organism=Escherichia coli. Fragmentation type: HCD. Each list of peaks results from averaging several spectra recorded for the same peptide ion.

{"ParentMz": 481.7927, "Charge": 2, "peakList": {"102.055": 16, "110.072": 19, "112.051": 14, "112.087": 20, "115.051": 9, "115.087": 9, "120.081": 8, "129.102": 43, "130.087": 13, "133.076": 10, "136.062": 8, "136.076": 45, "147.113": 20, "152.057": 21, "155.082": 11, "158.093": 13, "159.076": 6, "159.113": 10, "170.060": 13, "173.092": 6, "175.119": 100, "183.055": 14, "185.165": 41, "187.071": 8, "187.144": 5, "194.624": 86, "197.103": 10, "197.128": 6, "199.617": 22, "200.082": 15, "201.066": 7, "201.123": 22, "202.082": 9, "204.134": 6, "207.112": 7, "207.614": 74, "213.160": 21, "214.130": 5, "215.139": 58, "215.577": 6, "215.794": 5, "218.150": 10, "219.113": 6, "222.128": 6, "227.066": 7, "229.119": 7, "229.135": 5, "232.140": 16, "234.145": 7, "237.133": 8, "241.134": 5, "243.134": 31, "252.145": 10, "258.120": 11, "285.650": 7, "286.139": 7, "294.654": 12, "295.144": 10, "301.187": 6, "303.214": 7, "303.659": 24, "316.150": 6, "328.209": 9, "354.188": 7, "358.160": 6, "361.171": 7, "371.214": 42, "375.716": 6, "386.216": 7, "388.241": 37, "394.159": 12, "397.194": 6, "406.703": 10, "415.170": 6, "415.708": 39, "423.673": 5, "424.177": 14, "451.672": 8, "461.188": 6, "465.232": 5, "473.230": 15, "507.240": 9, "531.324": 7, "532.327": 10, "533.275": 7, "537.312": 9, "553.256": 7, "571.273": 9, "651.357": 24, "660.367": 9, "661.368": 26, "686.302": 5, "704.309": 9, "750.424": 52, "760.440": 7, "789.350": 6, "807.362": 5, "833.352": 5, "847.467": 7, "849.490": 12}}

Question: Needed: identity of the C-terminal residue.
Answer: Arginine, symbol R.

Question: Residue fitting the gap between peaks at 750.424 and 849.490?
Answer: The spacing of 99.066 matches valine (V), whose residue mass is 99.068.

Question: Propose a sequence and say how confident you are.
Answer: IVVNYAKR, almost certain

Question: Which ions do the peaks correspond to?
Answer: y1 175.119, y6 750.424, imm. Y 136.076, a2 185.165, y5 651.357, b2 213.160, imm. R-NH3 112.087, y1-NH3 158.093, y7 849.490, y4 537.312, b6 660.367, y2 303.214, y6++ 375.716

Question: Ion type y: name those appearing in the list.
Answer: y1, y2, y4, y5, y6 and y7.

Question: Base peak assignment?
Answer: Ion y1 is the peak at m/z 175.119: the last residue (R), charge 1+.